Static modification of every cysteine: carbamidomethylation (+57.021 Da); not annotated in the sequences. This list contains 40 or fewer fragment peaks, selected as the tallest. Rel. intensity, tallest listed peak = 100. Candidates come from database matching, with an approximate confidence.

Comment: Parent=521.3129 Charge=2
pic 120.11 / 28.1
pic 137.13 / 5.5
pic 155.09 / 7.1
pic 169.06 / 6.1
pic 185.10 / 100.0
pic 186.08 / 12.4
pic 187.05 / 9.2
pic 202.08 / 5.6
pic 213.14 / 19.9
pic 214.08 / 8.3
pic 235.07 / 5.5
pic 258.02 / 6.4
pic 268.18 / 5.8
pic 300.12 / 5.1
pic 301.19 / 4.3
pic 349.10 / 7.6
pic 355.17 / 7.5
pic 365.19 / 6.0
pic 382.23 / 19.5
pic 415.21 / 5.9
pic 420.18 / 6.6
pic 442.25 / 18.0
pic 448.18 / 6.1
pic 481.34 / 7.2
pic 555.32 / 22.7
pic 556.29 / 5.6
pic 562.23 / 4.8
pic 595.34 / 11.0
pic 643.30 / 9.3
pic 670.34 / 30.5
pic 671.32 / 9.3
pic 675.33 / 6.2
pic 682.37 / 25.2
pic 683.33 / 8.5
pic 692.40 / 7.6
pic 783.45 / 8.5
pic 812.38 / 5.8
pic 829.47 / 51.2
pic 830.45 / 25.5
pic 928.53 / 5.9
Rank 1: LVFSNVNLK[Label:13C(6)15N(2)] [0.99]
Monoisotopic mass: 1040.6110 Da; Explained intensity: 63%; Bonds covered: 8 of 8; From protein: DNA damage-binding protein 1 (DDB1, Q16531); Species: Homo sapiens; Neutral mass: 1040.611 Da; Residues the ladder does not order: none
What each peak is:
pic 120.11 / 28.1 [imm. F]
pic 137.13 / 5.5 [y_1-H2O]
pic 155.09 / 7.1 [y_1]
pic 169.06 / 6.1 [?]
pic 185.10 / 100.0 [a_2]
pic 186.08 / 12.4 [?]
pic 187.05 / 9.2 [?]
pic 202.08 / 5.6 [?]
pic 213.14 / 19.9 [b_2]
pic 214.08 / 8.3 [?]
pic 235.07 / 5.5 [?]
pic 258.02 / 6.4 [?]
pic 268.18 / 5.8 [y_2]
pic 300.12 / 5.1 [?]
pic 301.19 / 4.3 [?]
pic 349.10 / 7.6 [?]
pic 355.17 / 7.5 [?]
pic 365.19 / 6.0 [y_3-NH3]
pic 382.23 / 19.5 [y_3]
pic 415.21 / 5.9 [y_7++]
pic 420.18 / 6.6 [?]
pic 442.25 / 18.0 [?]
pic 448.18 / 6.1 [?]
pic 481.34 / 7.2 [y_4]
pic 555.32 / 22.7 [?]
pic 556.29 / 5.6 [?]
pic 562.23 / 4.8 [?]
pic 595.34 / 11.0 [y_5]
pic 643.30 / 9.3 [b_6-NH3]
pic 670.34 / 30.5 [?]
pic 671.32 / 9.3 [?]
pic 675.33 / 6.2 [?]
pic 682.37 / 25.2 [y_6]
pic 683.33 / 8.5 [y_6 isotope]
pic 692.40 / 7.6 [?]
pic 783.45 / 8.5 [?]
pic 812.38 / 5.8 [y_7-NH3]
pic 829.47 / 51.2 [y_7]
pic 830.45 / 25.5 [y_7 isotope]
pic 928.53 / 5.9 [y_8]

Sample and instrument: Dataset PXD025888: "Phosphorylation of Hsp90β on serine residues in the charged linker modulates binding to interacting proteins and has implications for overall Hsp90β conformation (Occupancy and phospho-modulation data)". The sample was prepared from Homo sapiens. Instrument = Orbitrap Fusion. The fragment scans are low resolution (about ±0.5 m/z).